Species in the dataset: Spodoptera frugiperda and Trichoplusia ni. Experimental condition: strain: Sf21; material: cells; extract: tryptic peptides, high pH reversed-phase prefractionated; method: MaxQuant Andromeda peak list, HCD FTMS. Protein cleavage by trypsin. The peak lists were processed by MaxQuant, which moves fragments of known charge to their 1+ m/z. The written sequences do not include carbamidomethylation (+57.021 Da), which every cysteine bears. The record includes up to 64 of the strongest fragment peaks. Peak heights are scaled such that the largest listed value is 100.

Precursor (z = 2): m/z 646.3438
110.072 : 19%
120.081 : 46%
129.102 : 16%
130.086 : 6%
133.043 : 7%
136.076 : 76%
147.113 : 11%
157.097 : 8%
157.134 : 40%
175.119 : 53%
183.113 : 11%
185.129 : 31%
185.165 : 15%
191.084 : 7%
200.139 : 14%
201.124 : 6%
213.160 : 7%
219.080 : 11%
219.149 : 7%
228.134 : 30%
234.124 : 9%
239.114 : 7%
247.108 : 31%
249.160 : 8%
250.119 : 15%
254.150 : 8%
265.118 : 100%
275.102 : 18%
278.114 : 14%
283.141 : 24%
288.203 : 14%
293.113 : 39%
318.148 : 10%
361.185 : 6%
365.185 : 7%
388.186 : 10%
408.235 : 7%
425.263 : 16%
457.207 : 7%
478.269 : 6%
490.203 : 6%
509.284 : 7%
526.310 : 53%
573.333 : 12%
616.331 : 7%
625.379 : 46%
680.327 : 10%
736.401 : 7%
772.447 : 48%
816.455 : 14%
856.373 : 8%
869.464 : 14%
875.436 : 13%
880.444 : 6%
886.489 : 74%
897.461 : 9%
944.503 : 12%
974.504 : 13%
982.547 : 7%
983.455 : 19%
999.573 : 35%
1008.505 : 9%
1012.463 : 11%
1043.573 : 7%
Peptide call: EYLNFVTHIR
Match probability: 0.99
Alternative assignments: none
Mods: none | Molecular formula: C60H90N16O16 | Calculated mass: 1290.6721 Da | Share of listed intensity explained: 62% | Measured neutral mass: 1290.673 Da | Order not fixed by the main ion series: E1-Y2
Matched peaks:
- 110.072: immonium H
- 120.081: immonium F
- 136.076: immonium Y
- 175.119: y1
- 183.113: int. VT-H2O
- 200.139: int. LN-CO
- 201.124: int. VT
- 228.134: int. LN
- 239.114: int. TH
- 265.118: a2
- 275.102: b2-H2O
- 288.203: y2
- 293.113: b2
- 361.185: int. NFV
- 388.186: b3-H2O
- 408.235: y3-NH3
- 425.263: y3
- 509.284: y4-NH3
- 526.310: y4
- 625.379: y5
- 772.447: y6
- 869.464: y7-NH3
- 886.489: y7
- 982.547: y8-NH3
- 999.573: y8